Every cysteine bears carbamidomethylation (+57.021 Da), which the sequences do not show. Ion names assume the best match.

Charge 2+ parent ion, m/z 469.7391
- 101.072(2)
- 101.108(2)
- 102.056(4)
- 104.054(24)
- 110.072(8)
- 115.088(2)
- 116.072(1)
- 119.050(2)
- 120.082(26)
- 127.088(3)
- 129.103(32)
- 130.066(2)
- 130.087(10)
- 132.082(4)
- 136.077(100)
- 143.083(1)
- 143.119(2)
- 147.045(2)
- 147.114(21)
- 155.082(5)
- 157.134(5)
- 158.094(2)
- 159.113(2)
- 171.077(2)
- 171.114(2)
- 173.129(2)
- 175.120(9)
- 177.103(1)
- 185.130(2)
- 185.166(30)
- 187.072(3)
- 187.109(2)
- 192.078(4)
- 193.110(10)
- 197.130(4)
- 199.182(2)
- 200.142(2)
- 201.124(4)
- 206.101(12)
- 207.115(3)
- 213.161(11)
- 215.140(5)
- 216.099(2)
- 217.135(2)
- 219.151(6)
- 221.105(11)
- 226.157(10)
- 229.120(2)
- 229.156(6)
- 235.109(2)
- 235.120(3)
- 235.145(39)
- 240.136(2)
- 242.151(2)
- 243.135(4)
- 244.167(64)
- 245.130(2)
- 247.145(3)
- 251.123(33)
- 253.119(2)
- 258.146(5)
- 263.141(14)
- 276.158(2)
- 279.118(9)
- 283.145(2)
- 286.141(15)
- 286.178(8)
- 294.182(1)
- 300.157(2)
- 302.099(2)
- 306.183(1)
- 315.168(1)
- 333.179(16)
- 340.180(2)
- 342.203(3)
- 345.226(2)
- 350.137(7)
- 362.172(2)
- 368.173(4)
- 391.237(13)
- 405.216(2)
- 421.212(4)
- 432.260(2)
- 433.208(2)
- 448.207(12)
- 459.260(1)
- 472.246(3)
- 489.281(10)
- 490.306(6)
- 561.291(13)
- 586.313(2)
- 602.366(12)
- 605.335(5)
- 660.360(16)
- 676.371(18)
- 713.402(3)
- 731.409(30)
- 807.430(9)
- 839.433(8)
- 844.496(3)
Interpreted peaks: 147.114: y1+; 276.158: y2+; 333.179: y3+; 448.207: y4+; 561.291: y5+; 660.360: y6+; 807.430: y7+; 279.118: b2+; 129.103: y1-H2O+; 130.087: y1-NH3+; 258.146: y2-H2O+; 315.168: y3-H2O+; 251.123: a2+; 286.141: IDG internal; 302.099: DGE internal; 101.108: Imm-K; 102.056: Imm-E; 104.054: Imm-M; 120.082: Imm-F
Peptide: MFVIDGEK
Confidence: near certain, 99%
Theoretical neutral mass: 937.4579 Da
Error: +6.1 ppm
Share of listed intensity explained: 30%
From protein: Uncharacterized protein (CAALFM_C602530CA, Q5AC28)
Protein's organism: Candida albicans
Residues whose order the peaks leave open: none

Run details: Sampled organism(s): Candida albicans. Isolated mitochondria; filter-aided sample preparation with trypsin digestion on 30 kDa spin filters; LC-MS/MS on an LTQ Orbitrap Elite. Sample details: material: isolated mitochondria; extract: FASP trypsin digest. Proteins were cut into peptides with trypsin. For these measurements the instrument was LTQ Orbitrap Elite and fragmentation was done by HCD.